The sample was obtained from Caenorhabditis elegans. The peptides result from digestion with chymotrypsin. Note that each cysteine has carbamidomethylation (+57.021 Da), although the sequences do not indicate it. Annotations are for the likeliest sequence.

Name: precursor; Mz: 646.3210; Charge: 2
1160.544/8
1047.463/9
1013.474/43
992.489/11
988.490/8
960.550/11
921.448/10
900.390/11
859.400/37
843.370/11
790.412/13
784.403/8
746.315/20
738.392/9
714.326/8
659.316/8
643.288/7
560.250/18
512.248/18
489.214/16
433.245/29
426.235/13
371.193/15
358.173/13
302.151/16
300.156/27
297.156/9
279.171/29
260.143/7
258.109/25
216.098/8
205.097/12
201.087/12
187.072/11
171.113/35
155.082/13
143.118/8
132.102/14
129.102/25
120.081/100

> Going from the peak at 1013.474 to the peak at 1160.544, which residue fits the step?
The gap equals 147.070 and corresponds to phenylalanine (F), which has a residue mass of 147.068.

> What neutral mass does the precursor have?
The neutral mass is 1290.627 Da, from (m/z − 1.00728) × 2.

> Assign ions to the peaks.
y(1) +L = 132.10, y(2) +F = 279.17, y(4) +PG = 433.25, y(7) +KND = 790.41, y(8) +M = 921.45, y(9) +A = 992.49, b(2) +LG = 171.11, b(3) +E = 300.16, b(4) +A = 371.19, b(8) = 859.40, b(10) +PG = 1013.47, b(11) +F = 1160.54, a(2) = 143.12, int PG = 155.08, int GE = 187.07, int EA = 201.09, int GF = 205.10, int GEA = 258.11, int MK = 260.14, int PGF = 302.15, int KND = 358.17, int MKND = 489.21, imm(F) = 120.08

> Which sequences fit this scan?
LGEAMKNDPGFL - 99%